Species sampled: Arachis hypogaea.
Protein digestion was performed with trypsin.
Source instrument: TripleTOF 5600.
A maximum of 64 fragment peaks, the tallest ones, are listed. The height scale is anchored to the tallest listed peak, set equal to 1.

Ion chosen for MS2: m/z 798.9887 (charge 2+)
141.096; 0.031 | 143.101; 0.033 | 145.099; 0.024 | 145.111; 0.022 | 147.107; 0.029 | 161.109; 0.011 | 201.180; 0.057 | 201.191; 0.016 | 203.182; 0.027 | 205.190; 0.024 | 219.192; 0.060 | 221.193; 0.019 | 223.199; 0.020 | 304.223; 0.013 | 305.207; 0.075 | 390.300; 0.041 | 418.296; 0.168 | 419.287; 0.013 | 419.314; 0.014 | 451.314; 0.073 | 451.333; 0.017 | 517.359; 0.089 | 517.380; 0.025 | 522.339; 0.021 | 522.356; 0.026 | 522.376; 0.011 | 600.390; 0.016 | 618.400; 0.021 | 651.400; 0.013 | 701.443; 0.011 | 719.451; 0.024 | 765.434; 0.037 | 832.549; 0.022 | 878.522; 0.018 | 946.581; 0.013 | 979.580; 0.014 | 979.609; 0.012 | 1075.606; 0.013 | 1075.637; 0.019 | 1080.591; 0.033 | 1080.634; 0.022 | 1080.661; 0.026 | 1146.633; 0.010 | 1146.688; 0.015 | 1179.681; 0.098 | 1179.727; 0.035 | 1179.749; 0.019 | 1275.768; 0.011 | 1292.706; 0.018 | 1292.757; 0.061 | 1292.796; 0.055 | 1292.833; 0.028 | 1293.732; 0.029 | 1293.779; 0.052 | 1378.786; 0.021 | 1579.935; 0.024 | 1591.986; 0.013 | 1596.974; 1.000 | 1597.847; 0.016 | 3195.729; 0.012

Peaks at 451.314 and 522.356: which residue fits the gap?
It works out to 71.042, which fits alanine (A) (residue mass 71.037).

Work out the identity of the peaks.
{"451.314": "y1", "522.356": "y2", "651.400": "y3", "765.434": "y4", "878.522": "y5", "979.580": "y6", "1080.634": "y7", "1179.681": "y8", "418.296": "b1", "517.359": "b2", "719.451": "b4", "832.549": "b5", "946.581": "b6", "1075.637": "b7", "1146.688": "b8", "701.443": "b4-H2O", "390.300": "a1", "1596.974": "parent"}

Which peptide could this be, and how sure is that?
(+304.21)-IVTTLNEAK(+304.21)
P(correct): 0.99
Could also be: none in contention

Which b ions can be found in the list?
b1, b2, b4, b5, b6, b7 and b8.

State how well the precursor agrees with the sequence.
The calculated m/z equals 798.9927; accordingly, the error equals -5.0 ppm.

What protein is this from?
Triosephosphate isomerase (Ahy_A08g039181, A0A445BVJ1), residues 23 to 31; the same sequence is also encoded elsewhere (other genes: 1).

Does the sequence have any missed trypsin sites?
No missed sites.